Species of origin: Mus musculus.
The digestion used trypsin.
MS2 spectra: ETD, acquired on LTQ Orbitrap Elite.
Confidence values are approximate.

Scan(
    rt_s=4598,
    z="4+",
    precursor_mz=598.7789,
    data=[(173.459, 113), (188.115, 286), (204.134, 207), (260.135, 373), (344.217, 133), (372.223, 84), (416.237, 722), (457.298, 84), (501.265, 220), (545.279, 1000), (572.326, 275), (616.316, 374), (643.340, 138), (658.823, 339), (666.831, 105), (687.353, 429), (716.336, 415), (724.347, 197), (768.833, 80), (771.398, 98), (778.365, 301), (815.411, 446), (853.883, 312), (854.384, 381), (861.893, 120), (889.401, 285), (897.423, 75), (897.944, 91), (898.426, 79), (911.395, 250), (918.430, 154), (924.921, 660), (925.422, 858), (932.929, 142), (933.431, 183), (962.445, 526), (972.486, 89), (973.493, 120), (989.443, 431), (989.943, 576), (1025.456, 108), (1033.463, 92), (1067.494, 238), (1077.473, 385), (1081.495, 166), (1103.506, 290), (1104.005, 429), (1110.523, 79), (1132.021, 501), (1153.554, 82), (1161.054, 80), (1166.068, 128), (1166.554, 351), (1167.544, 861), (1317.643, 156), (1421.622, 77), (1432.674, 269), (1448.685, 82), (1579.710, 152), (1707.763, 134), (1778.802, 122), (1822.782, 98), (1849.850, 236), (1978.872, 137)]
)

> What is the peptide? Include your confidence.
NQREAAQM(+15.99)DMVNDGVEDLRGK (very high)

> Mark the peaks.
188.115 z2, 204.134 y2, 260.135 c2, 344.217 z3, 416.237 c3, 457.298 z4, 545.279 c4, 572.326 z5, 616.316 c5, 658.823 z12^2+, 687.353 c6, 716.336 z13^2+, 768.833 c13^2+, 815.411 c7, 853.883 z15^2+, 854.384 z15^2+ isotope, 889.401 z16^2+, 911.395 c16^2+, 924.921 z17^2+, 925.422 z17^2+ isotope, 962.445 c8, 972.486 z9, 973.493 z9+H, 989.443 z18^2+, 989.943 z18^2+ isotope, 1025.456 c18^2+, 1067.494 z19^2+, 1077.473 c9, 1103.506 c19^2+, 1104.005 c19^2+ isotope, 1132.021 c20^2+, 1317.643 z12+H, 1421.622 c12, 1432.674 z13+H, 1579.710 z14+H, 1707.763 z15+H, 1778.802 z16+H, 1849.850 z17+H, 1978.872 z18+H